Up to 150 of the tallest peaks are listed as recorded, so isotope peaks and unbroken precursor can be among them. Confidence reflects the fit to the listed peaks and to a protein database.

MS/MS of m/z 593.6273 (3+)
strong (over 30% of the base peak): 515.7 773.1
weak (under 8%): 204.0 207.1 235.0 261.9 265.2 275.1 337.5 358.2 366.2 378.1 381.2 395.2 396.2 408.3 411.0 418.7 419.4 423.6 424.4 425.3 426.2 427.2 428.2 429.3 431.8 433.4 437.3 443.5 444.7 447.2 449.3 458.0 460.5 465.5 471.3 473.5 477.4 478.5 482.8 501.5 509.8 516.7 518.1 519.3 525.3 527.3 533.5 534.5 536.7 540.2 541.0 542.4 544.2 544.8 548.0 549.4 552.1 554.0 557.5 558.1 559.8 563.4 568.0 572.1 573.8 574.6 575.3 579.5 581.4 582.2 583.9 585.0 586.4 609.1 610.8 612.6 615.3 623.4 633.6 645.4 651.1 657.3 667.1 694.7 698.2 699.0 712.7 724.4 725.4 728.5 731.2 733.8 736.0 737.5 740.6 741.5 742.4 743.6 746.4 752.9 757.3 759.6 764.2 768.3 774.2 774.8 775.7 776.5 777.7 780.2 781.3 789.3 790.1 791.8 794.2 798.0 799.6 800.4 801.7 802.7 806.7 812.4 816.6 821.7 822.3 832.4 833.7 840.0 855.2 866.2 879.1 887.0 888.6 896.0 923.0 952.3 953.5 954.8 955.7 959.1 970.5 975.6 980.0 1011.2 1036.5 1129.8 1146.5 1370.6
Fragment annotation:
y(11)^2+ 573.8
y(13)^2+ +SV 667.1
y(14)^2+ +D 724.4
y(15)^2+ +P 773.1
y(15)^3+ 515.7
b(2) +FS 235.0
y(7)-18 741.5
Best candidate: FSPDSVNGSENTAGLKR
Confidence in the match: very high
Alternatives: none found
Elemental formula: C74H119N23O28 | Calculated mass: 1777.8595 Da | Precursor mass error: +0.3 ppm | Intensity explained: 72% | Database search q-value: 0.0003 | From protein: Type I restriction enzyme endonuclease subunit (FXB42_06660, A0A5D0WQR7) | Protein's organism: Acetobacterium wieringae

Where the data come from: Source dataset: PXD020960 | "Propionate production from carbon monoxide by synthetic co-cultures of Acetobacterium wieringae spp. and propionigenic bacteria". Species in the dataset: Acetobacterium wieringae and Anaerotignum neopropionicum DSM 3847. Recorded for this sample: strain: Acetobacterium wieringae strain JM + Anaerotignum neopropionicum DSM 3847; material: cell pellet; treatment: carbon monoxide with 20 mM acetate; medium: basal medium with 1 mM formate, 0.1 g/L yeast extract, 20 mM acetate, CO/N2/CO2 (50:30:20) headspace; time: day 4; extract: SDS lysate, in-gel trypsin digest; fraction: gel slice 1. The sample was digested using trypsin. Tandem mass spectra were obtained on LTQ Orbitrap by means of CID fragmentation. Fragment masses are of low resolution, good to about 0.5 m/z.